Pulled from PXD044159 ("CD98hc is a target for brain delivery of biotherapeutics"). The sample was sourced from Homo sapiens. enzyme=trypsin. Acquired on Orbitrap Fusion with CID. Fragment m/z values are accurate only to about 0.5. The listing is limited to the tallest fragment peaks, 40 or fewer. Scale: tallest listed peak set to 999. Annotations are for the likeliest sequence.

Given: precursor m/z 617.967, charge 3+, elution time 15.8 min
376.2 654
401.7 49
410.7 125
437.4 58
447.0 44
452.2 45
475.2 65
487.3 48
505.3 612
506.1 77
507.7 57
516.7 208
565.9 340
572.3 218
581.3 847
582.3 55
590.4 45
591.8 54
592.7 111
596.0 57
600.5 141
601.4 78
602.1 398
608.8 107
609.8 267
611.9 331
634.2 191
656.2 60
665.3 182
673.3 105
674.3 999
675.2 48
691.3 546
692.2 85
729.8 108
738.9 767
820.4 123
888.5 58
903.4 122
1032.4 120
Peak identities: 376.2 -> y1; 505.3 -> y2; 634.2 -> y3; 691.3 -> y4; 820.4 -> y5; 410.7 -> y5++; 475.2 -> y6++; 903.4 -> b6; 452.2 -> b6++; 1032.4 -> b7; 516.7 -> b7++; 581.3 -> b8++; 609.8 -> b9++; 674.3 -> b10++; 738.9 -> b11++; 487.3 -> y2-H2O; 673.3 -> y4-H2O; 507.7 -> b7-H2O++; 572.3 -> b8-H2O++; 665.3 -> b10-H2O++; 729.8 -> b11-H2O++; 611.9 -> p-H2O+++; 506.1 -> y2 isotope; 692.2 -> y4 isotope
Call: DK[+229.1629]GDEEEEGEEK[+229.1629]
Confidence in the match: high, 98%
Mods: a TMT 6/10/11-plex tag on K2 and a TMT 6/10/11-plex tag on K12
Elemental formula: C70[13C]8H124N16[15N]2O33
Calculated monoisotopic mass: 1850.8787 Da
Explained intensity: 80%
Source protein: Calnexin (CANX, P27824)
Residues: 536-547
Measured neutral mass: 1850.879 Da